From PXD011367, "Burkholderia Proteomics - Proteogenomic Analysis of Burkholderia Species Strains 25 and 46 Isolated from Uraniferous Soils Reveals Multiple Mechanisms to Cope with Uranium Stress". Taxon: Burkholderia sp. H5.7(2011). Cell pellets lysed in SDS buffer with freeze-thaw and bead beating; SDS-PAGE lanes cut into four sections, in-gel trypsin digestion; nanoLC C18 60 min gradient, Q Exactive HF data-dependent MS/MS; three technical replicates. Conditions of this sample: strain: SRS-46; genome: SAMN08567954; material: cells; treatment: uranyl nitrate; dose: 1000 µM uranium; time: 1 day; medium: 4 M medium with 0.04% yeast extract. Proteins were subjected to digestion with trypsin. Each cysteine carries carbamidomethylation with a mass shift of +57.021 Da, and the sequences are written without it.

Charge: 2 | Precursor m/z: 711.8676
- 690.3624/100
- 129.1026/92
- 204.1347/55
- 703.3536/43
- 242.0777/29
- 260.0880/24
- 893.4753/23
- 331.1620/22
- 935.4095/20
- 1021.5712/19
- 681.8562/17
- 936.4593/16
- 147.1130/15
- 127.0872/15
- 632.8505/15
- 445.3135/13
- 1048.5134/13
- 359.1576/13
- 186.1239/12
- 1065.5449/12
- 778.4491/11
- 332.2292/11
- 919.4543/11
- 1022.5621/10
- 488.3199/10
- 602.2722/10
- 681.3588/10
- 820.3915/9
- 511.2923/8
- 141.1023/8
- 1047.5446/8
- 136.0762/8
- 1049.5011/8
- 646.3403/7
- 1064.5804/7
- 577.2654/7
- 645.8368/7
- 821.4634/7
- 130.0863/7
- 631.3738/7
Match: DSGVK[+43.0058]DFADLKGK
Conf.: more likely than not, 80%
Other possibilities: DSGVKDFADLK[+43.0058]GK (less likely, 5%)
Same sequence; the site is what is uncertain.
Measured neutral mass: 1421.721 Da
Marked peaks (top candidate): y1 147.1130, y2 204.1347, y3 332.2292, y4 445.3135, y6 631.3738, y7 778.4491, y8 893.4753, y9 1064.5804, b3 260.0880, b4 359.1576, y1-H2O 129.1026, y1-NH3 130.0863, y2-H2O 186.1239, y9-NH3 1047.5446, y12-NH3++ 645.8368, b3-H2O 242.0777, a4 331.1620, prec-NH3++ 703.3536, y12-NH3++ iso1 646.3403